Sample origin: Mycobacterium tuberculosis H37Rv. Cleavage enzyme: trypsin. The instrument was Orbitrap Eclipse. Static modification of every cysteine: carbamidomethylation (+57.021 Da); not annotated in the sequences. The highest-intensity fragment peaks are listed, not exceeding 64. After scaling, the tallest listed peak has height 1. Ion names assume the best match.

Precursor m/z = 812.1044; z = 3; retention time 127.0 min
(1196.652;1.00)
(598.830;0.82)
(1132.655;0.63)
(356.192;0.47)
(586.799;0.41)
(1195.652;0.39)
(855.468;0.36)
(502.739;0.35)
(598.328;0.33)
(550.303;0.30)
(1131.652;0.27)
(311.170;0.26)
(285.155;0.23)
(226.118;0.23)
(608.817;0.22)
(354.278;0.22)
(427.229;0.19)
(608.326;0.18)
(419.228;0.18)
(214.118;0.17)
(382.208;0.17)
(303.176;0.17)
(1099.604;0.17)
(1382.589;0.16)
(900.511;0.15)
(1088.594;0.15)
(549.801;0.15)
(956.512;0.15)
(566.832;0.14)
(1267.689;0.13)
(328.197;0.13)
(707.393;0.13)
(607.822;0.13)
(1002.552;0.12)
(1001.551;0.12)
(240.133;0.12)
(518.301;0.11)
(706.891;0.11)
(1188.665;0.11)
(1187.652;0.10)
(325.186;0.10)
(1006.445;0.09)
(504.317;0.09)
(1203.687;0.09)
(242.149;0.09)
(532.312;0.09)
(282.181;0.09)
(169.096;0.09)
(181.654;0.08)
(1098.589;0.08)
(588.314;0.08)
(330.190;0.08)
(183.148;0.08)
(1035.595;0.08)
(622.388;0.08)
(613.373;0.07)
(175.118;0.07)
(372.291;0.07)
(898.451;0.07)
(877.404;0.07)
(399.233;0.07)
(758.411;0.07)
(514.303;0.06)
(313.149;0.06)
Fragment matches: 175.118 -> y1 +R, 303.176 -> y2 +Q, 758.411 -> y7, 855.468 -> y8 +P, 956.512 -> y9 +T, 242.149 -> b3 +GLA, 622.388 -> b7, 419.228 -> y8-H2O++
Peptide: GLAPLAVPAGSVATDSATPGIVADQR
P(correct): 0.90
Modified residues: none; Molecular formula: C105H176N30O36; Calculated monoisotopic mass: 2433.2864 Da; Mass error: +2.1 ppm; Cleavages seen: 7 of 25; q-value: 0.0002; Species: Mycobacterium tuberculosis; Observed mass: 2433.291 Da
Probable second peptide in the scan: AAAAAAPPPLDVM[+15.9949]AALR, charge 2, m/z 811.44; its peaks: 214.118 -> b3, 285.155 -> b4, 356.192 -> b5, 427.229 -> b6, 1098.589 -> y10, 1195.652 -> y11